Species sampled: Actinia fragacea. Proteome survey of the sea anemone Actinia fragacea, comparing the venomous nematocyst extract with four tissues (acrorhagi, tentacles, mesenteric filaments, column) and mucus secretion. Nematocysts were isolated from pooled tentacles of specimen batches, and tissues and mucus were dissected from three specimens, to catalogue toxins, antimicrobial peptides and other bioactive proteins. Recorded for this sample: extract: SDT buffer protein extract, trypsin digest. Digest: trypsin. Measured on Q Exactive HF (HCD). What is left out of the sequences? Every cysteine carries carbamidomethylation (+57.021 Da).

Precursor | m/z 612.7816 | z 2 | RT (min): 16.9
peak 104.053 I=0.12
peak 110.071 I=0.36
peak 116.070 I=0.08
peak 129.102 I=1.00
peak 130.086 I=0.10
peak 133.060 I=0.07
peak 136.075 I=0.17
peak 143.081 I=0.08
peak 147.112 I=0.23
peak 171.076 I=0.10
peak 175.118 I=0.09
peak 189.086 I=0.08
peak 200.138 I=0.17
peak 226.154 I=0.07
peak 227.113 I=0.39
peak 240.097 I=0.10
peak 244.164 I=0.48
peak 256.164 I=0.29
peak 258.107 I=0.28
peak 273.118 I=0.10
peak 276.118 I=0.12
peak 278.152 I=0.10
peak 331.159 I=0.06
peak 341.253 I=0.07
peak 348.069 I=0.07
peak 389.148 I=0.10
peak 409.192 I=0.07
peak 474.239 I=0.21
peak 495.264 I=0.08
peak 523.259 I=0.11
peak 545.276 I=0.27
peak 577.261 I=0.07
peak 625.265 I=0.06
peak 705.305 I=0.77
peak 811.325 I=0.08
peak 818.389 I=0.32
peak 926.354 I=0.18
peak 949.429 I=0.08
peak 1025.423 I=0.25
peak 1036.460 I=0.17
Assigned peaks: 104.05 is immonium M, 129.10 is y1-H2O+, 130.09 is y1-NH3+, 147.11 is y1+, 200.14 is b2+, 278.15 is y2+, 409.19 is y3+, 577.26 is y10++, 625.27 is y5+, 811.33 is y7+, 926.35 is y8+, 1025.42 is y9+
Proposed sequence: AKVDDASEMMK (prob. 99%)
Mods: none; Molecular formula: C49H85N13O19S2; Monoisotopic mass: 1223.5526 Da; Explained intensity: 32%; Cleavages seen: 8 of 10; Order taken from the database: D5-A6, S7-E8